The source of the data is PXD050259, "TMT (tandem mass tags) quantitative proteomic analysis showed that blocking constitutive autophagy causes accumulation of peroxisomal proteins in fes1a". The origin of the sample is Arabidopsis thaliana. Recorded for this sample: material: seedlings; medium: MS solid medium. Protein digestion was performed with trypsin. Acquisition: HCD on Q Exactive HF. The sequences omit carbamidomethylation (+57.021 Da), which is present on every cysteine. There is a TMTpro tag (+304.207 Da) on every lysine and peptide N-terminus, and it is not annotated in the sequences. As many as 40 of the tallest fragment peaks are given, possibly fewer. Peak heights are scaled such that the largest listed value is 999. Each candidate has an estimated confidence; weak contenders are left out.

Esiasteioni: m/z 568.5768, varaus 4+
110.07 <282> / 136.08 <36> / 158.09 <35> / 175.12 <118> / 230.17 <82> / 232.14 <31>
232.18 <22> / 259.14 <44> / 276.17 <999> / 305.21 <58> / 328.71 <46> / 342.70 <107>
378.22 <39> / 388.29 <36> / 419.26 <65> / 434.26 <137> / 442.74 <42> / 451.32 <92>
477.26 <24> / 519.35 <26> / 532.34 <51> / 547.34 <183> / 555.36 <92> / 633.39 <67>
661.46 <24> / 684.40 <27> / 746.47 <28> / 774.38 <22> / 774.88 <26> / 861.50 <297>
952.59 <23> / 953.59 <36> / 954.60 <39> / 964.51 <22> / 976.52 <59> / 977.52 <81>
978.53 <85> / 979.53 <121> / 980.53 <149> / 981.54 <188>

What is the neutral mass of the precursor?
Taking the proton mass 1.00728 off the m/z and then multiplying by 4 gives 2270.278 Da.

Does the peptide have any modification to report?
No reportable modification.

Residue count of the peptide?
Residues: 11.

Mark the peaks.
110.07: imm. H, 136.08: imm. Y, 305.21: whole tag, 342.70: b(3)^2, 378.22: b(4)^2, 434.26: b(1), 442.74: b(5)^2, 451.32: y(1), 519.35: a(2), 547.34: b(2), 555.36: y(4)^2, 684.40: b(3)

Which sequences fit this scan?
EIHAEYDPEKK
Est. probability: 99%
Not ruled out: none in contention

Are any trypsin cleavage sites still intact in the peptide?
missed=1; after K10.

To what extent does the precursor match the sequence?
Theoretical m/z = 568.5755, thus error = +2.3 ppm.

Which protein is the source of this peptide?
Glutamine--tRNA ligase, cytoplasmic (OVA9, Q8W4F3), residues 676 to 686 (shared; other genes: 1).

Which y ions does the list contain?
y1 and y4.